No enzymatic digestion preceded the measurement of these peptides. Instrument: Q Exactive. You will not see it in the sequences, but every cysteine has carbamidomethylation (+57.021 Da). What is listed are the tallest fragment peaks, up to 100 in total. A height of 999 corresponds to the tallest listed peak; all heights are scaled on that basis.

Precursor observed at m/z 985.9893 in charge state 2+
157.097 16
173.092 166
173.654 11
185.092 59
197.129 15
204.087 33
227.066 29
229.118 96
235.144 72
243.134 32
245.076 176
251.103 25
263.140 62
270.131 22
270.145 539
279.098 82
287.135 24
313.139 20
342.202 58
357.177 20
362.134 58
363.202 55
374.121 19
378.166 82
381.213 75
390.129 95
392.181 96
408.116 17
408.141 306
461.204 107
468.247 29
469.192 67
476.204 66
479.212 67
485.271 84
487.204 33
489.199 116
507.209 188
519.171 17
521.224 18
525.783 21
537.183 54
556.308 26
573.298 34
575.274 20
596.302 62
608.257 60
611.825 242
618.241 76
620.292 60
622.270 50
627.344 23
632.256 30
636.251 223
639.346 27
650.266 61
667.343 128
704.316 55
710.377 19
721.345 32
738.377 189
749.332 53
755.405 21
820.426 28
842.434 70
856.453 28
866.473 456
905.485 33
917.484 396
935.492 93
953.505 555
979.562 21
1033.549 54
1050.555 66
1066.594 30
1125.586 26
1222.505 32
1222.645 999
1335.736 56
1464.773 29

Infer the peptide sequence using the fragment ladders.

Precursor (2+) at m/z 985.9893: neutral mass 1969.964 Da.

y series, C-terminal end first, starting from the mass of water plus a proton (19.018):
y2 173.092: +154.074 = tentatively G + P, order unknown
y3 270.145: +97.053 = P
y4 357.177: +87.032 = S
y5 485.271: +128.094 = K
y6 556.308: +71.037 = A
y7 627.344: +71.036 = A
y8 755.405: +128.061 = Q
y9 842.434: +87.029 = S
y 1125.586: +283.152 = tentatively P + W, order unknown
y 1222.645: +97.059 = P
y 1335.736: +113.091 = L/I
y 1464.773: +129.037 = E
Intact peptide (MH+) less the final y ion: 506.20 = a gap (residues unknown)

Reading from the N-terminal end, the b series starts at a proton (1.007):
b2 245.076: +244.069 = tentatively D + E, or M(+15.99) + P, order unknown
b3 408.141: +163.065 = Y
b4 507.209: +99.068 = V
b5 636.251: +129.042 = E
b6 749.332: +113.081 = L/I

Reading, N- to C-terminus: [gap 244.069]YVELP[gap 283.152]SQAAKSP[gap 154.074] (unresolved stretches are given as masses). Any L could be I.

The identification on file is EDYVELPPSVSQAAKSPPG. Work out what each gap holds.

ED accounts for the 244.069 gap (calc. 244.070).
PSV accounts for the 283.152 gap (calc. 283.153).
PG accounts for the 154.074 gap (calc. 154.074).
Calculated mass 1969.963 Da; observed 1969.964 Da.

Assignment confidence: confident, 99%
Ion assignments: int PS-CO = 157.10, y2 = 173.09, int PS = 185.09, b2-H2O = 227.07, int VE = 229.12, int YV-CO = 235.14, int EL = 243.13, b2 = 245.08, int DY-CO = 251.10, int YV = 263.14, y3 = 270.15, int DY = 279.10, int SQA = 287.14, int VEL = 342.20, y4 = 357.18, int DYV = 378.17, int PPSV = 381.21, b3-H2O = 390.13, int YVE = 392.18, b3 = 408.14, y5-NH3 = 468.25, a4 = 479.21, y5 = 485.27, b4-H2O = 489.20, b4 = 507.21, y6 = 556.31, int PPSVSQ = 596.30, a5 = 608.26, y13 2+ = 611.83, b5-H2O = 618.24, y7 = 627.34, b5 = 636.25, a6 = 721.35, y8-NH3 = 738.38, b6 = 749.33, y8 = 755.41, y9 = 842.43, y12 = 1125.59, y13 = 1222.65, y14 = 1335.74, y15 = 1464.77